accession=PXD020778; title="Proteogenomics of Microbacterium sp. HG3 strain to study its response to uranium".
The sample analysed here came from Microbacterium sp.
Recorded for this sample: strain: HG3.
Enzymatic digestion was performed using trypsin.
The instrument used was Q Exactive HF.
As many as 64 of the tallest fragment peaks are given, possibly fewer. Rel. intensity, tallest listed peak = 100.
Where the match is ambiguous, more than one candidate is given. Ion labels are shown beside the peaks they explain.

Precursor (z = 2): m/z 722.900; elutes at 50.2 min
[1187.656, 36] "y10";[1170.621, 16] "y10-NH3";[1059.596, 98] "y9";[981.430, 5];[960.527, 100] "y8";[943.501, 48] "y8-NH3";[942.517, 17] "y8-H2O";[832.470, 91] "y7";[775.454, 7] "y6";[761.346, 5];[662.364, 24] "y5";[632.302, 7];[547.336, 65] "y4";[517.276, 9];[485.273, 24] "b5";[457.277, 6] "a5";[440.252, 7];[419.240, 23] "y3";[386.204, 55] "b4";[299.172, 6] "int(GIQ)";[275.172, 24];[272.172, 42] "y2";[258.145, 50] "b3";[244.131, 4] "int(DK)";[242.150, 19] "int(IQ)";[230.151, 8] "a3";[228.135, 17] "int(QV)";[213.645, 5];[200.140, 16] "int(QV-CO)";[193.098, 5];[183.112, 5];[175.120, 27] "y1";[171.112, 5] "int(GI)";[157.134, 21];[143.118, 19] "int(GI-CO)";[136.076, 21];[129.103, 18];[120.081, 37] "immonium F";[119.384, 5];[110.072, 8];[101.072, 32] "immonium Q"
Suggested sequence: SGIQVQGLDKFPR
Probability: 0.99
Calculated monoisotopic mass: 1443.7834 Da
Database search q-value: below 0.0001
Measured neutral mass: 1443.785 Da